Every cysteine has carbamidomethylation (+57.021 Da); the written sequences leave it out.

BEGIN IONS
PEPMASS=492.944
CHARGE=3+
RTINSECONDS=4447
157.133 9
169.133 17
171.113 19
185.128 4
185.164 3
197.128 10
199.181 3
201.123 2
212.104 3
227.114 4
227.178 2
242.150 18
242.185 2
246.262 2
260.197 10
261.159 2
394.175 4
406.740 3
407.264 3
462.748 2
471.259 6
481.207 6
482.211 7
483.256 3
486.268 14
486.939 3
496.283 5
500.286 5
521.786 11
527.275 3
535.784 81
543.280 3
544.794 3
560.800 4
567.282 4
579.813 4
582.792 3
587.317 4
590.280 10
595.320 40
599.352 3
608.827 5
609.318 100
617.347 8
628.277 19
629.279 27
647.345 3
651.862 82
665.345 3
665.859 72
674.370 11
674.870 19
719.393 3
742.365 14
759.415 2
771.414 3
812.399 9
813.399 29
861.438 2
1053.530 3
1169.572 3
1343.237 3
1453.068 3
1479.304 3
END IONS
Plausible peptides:
1. SRLELGREEFLK | 99%
Mods: none
Molecular formula: C65H109N19O20
Explained intensity: 44%
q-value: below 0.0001
Protein: Valine--tRNA ligase (valS, O67411)
Residues whose order the peaks leave open: S1-R2, G6-R7
Peak annotations: 609.32: b10^2, 535.78: b9^2, 665.86: b11^2, 486.27: b4, 260.20: y2, 617.35: y10^2, 471.26: b8^2, 496.28: y8^2, 608.83: y10-NH3^2, 227.11: b2-NH3, 560.80: y9^2, 406.74: b7^2, 665.35: y5, 1053.53: b9-NH3, 486.94: p-H2O^3, 527.28: b9-NH3^2, 599.35: b5, 407.26: y3, 647.35: y5-H2O, 261.16: internal-FL, 861.44: y7-NH3, 242.19: y2-H2O, 462.75: b8-NH3^2
Probably mixed in: GIAIFSCSK/2 at m/z 491.75, with 171.11: b2, 242.15: b3, 394.18: y3, 481.21: y4, 628.28: y5, 812.40: y7

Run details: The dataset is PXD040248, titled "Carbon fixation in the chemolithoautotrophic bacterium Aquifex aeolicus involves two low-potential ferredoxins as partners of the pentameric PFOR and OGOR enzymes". The specimen is from Aquifex aeolicus. Conditions of this sample: strain: VF5; material: cells; medium: SME mineral medium with H2/CO2 and thiosulfate; time: late exponential phase; extract: soluble fraction. enzyme=trypsin. How were the spectra acquired? On Q Exactive, using HCD.